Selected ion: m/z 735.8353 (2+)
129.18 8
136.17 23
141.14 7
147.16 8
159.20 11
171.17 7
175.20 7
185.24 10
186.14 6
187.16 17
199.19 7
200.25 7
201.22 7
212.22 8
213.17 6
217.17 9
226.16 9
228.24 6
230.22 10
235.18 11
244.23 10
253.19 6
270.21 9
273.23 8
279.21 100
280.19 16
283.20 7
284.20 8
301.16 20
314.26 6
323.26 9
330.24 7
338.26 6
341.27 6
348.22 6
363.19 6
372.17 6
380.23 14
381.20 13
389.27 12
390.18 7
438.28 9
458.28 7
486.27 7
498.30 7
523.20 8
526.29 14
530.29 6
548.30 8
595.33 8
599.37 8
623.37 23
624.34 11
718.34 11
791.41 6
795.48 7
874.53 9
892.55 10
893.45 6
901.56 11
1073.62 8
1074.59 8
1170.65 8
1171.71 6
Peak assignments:
y2 279.21
b6 623.37
imm(Y) 136.17
b3 301.16
b2 187.16
y3 or b4-18 380.23
b6 13C 624.34
a2 159.20
y9 1073.62
a6 595.33
a3 273.23
b3-17 284.20
y10 1170.65
y5 548.30
b3-18 283.20
y3-17 363.19
y5-18 530.29
y10 13C 1171.71
Assignment: ADNPPQYHPATPY
Reliability: firm, 99%
PTMs: none
Monoisotopic mass: 1469.6575 Da
Precursor mass error: -1.0 ppm
Matched intensity: 43%
Cleavages seen: 6 of 12
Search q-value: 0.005
Organism: Apis mellifera

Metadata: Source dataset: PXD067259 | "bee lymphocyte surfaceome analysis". The specimen is from Apis mellifera. Conditions of this sample: material: hemocytes; extract: cell-surface tryptic shaving peptides. Protein cleavage by trypsin. Instrument = Orbitrap Exploris 240; fragmentation = HCD. MS2 resolution: low (0.5 m/z tolerance).